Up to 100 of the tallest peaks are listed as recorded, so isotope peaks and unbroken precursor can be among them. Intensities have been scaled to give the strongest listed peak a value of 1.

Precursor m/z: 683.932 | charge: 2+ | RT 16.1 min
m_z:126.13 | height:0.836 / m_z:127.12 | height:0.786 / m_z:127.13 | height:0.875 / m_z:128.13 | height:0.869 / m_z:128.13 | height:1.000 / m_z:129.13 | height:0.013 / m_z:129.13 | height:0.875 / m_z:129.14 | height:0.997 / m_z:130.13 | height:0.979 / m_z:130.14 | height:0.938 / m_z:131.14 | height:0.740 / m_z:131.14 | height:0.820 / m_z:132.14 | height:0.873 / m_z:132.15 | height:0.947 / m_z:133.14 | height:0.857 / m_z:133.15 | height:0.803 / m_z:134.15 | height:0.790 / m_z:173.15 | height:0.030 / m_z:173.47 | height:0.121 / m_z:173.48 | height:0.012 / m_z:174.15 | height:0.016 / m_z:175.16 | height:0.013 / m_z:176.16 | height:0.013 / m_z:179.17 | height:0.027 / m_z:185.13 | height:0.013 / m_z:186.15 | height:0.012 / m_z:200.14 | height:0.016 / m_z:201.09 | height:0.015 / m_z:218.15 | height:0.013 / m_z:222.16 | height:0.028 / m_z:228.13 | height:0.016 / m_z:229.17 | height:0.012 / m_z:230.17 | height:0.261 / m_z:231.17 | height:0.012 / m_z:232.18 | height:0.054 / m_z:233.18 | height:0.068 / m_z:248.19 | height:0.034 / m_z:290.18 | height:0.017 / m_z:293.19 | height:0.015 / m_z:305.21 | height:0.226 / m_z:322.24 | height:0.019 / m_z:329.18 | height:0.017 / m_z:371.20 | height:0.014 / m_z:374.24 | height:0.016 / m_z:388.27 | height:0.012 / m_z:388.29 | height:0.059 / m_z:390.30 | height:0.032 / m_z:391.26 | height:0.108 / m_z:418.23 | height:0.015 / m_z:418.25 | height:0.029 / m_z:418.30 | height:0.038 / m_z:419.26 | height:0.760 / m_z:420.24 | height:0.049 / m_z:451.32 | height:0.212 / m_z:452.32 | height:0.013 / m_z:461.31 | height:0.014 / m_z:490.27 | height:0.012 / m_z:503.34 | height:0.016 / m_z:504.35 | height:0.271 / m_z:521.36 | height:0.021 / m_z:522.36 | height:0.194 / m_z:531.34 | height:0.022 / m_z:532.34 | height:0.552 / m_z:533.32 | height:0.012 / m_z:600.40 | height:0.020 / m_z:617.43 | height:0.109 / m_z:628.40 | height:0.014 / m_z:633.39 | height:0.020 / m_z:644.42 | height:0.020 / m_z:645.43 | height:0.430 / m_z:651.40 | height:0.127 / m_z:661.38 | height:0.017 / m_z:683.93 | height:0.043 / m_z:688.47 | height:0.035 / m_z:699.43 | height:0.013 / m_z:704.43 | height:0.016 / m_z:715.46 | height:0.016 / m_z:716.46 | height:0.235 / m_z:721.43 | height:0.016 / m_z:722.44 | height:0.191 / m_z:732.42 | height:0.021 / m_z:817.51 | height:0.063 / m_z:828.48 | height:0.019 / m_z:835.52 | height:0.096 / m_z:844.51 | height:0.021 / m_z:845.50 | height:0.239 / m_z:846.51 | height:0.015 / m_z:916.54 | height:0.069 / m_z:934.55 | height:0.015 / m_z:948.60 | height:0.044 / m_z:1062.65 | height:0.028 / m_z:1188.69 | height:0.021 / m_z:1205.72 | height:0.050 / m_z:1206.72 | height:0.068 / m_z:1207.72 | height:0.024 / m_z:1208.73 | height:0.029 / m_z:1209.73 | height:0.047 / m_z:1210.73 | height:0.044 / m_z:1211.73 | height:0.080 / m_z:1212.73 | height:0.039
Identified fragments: 451.32 y1+ +K(itraq8); 522.36 y2+ +A; 651.40 y3+ +E; 722.44 y4+ +A; 835.52 y5+ +L; 948.60 y6+ +L; 419.26 b1+ +(itraq8)-N; 532.34 b2+ +L; 645.43 b3+ +L; 716.46 b4+ +A; 845.50 b5+ +E; 916.54 b6+ +A; 633.39 y3-H2O+; 704.43 y4-H2O+; 817.51 y5-H2O+; 628.40 b3-NH3+; 699.43 b4-NH3+; 828.48 b5-NH3+; 391.26 a1+; 504.35 a2+; 617.43 a3+; 688.47 a4+; 683.93 p++; 305.21 cleaved tag; 452.32 y1+ iso1; 846.51 b5+ iso1
Match: (itraq8)-NLLAEAK(itraq8)
Est. probability: 99%
Calculated mass: 1365.8441 Da
Share of listed intensity explained: 21%
Bond coverage: 6 of 6
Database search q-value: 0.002
Observed mass: 1365.849 Da
Residues the ladder does not order: none

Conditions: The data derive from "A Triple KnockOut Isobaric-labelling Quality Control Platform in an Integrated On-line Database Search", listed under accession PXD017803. The sample analysed here came from Saccharomyces cerevisiae. Digest: trypsin. The peptide ions were fragmented by HCD.